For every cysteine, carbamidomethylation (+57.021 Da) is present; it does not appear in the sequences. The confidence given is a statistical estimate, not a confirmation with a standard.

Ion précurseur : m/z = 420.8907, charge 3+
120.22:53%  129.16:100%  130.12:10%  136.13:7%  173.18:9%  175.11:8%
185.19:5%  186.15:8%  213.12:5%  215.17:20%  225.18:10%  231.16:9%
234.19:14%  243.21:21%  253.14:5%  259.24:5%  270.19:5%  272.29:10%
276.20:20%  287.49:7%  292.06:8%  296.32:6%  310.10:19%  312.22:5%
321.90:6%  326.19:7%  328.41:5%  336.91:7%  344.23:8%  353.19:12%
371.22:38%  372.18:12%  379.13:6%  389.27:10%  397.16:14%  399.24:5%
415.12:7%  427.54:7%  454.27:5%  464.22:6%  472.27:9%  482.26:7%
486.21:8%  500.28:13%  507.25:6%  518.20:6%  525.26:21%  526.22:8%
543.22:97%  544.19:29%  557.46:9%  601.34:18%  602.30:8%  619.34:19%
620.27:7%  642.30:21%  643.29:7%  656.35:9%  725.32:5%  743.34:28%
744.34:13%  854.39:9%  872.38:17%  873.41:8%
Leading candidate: FKIETVGDHSK
How sure: 0.99
PTMs: none
Share of listed intensity explained: 72%
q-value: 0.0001
Measured neutral mass: 1259.650 Da
Peak annotations: immonium F at 120.22 | y1-H2O at 129.16 | y3++ or b3-H2O++ at 186.15 | y2 at 234.19 | y5++ at 272.29 | b2 at 276.20 | b5++ at 310.10 | y6++ at 321.90 | y3-H2O at 353.19 | y3 at 371.22 | y3 isotope at 372.18 | b3 at 389.27 | y4 at 486.21 | b4-H2O at 500.28 | b4 at 518.20 | y5-H2O at 525.26 | y5-H2O isotope at 526.22 | y5 at 543.22 | y5 isotope at 544.19 | y10++ at 557.46 | b5-H2O at 601.34 | b5-H2O isotope at 602.30 | b5 at 619.34 | b5 isotope at 620.27 | y6 at 642.30 | y6 isotope at 643.29 | y7-H2O at 725.32 | y7 at 743.34 | y7 isotope at 744.34 | y8-H2O at 854.39 | y8 at 872.38 | y8 isotope at 873.41

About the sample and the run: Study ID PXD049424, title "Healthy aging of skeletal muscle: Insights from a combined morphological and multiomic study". The sample derives from Homo sapiens. Label-free proteomic profiling of healthy human skeletal muscle biopsies from two groups, to describe molecular differences in muscle under physiological conditions. The proteomes of the two groups were compared as part of a combined morphological, transcriptomic and proteomic study. Protein cleavage by trypsin. Which instrument and fragmentation? Orbitrap Fusion Lumos and HCD. Fragments were measured at unit resolution, so match them within 0.5 m/z.